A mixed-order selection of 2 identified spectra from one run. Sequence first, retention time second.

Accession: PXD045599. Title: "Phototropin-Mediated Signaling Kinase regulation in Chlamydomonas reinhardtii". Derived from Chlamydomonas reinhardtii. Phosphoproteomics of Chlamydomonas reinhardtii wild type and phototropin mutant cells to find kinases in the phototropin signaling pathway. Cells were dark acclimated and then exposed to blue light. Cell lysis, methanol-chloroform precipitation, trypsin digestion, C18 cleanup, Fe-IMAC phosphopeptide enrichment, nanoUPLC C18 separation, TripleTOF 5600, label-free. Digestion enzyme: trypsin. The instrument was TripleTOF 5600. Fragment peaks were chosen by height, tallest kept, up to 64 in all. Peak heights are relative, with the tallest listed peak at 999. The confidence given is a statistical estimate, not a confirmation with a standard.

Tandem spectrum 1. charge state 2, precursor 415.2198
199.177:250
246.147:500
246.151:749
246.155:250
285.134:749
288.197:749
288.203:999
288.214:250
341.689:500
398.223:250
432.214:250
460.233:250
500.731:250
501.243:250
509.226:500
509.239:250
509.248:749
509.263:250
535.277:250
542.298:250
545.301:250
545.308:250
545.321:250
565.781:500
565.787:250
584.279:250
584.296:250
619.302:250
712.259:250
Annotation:
* 246.155 = y2
* 432.214 = y4
* 545.301 = y5
* 341.689 = y6^2
* 285.134 = b2
* 398.223 = b3
* 584.279 = b5
Top hit: FHLADAR, good
Elution time: 44.4 minutes

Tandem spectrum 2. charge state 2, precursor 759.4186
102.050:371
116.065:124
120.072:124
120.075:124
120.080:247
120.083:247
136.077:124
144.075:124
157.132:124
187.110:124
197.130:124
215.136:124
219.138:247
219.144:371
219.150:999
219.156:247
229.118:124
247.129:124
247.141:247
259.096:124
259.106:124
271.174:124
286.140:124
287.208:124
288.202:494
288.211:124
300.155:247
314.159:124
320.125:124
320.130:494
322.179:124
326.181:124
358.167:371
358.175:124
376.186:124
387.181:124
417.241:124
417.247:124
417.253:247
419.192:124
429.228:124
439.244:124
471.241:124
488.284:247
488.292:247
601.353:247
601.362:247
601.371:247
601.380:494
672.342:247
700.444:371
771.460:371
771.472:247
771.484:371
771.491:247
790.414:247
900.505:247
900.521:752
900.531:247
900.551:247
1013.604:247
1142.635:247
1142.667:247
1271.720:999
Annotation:
* 288.202 = y2
* 417.247 = y3
* 488.284 = y4
* 601.371 = y5
* 700.444 = y6
* 771.472 = y7
* 900.521 = y8
* 1013.604 = y9
* 1142.635 = y10
* 247.141 = b2
* 376.186 = b3
* 271.174 = y2-NH3
* 358.175 = b3-H2O
* 219.150 = a2
* 300.155 = internal EAV
* 120.080 = F immonium
Top hit: FVEELEAVLAELR, firm
Elution time: 98.0 minutes